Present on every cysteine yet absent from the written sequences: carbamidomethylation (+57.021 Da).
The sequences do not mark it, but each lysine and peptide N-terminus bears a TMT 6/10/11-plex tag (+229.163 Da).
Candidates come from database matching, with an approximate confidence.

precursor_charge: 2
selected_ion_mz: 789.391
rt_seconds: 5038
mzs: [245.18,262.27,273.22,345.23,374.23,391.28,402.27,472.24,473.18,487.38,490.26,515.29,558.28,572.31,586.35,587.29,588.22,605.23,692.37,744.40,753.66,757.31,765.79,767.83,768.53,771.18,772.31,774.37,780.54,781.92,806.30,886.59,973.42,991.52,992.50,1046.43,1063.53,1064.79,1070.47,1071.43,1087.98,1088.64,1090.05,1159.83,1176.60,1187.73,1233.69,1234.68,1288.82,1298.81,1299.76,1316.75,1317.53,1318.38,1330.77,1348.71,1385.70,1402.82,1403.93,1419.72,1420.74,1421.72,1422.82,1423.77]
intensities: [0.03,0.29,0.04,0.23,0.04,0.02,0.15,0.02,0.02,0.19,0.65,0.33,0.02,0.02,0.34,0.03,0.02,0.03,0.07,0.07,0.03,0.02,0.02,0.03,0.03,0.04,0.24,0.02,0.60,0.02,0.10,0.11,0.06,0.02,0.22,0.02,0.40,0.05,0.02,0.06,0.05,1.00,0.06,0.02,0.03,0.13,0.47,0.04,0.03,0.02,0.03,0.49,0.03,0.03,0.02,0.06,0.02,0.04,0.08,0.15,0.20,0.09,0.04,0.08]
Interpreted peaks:
  262.27 y2 +SR
  391.28 y3 +E
  490.26 y4 +V
  605.23 y5 +D
  692.37 y6 +S
  806.30 y7 +N
  992.50 y8 +W
  1063.53 y9 +A
  1176.60 y10 +I
  1233.69 y11 +G
  345.23 b1 +D
  402.27 b2 +G
  515.29 b3 +I
  586.35 b4 +A
  772.31 b5 +W
  886.59 b6 +N
  973.42 b7 +S
  1088.64 b8 +D
  1187.73 b9 +V
  1316.75 b10 +E
  245.18 y2-NH3
  472.24 y4-H2O
  1046.43 y9-NH3
  1070.47 b8-H2O
  1071.43 b8-NH3
  1298.81 b10-H2O
  1299.76 b10-NH3
  1385.70 b11-H2O
  487.38 a3
  558.28 a4
  744.40 a5
  780.54 prec-H2O²⁺
  1234.68 y11 13C
Sequence: DGIAWNSDVESR - secure
PTMs: only the fixed ones
Elemental formula: C64[13C]4H105N18[15N]O24
Intensity explained: 82%
Backbone bonds with an ion: 10 of 11
From protein: ALA-interacting subunit 1 (PAPYR_4761, A0ABQ8UKA3)
Residues: 181-192
Taxon: Paratrimastix pyriformis

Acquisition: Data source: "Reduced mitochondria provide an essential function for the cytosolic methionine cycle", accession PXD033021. Sample from Paratrimastix pyriformis. Sample details: material: cells; tmt channels: differential centrifugation subcellular fractions (LOPIT). Proteolytic enzyme: trypsin. Instrument = Orbitrap Fusion; fragmentation = CID. Fragments were measured at unit resolution, so match them within 0.5 m/z.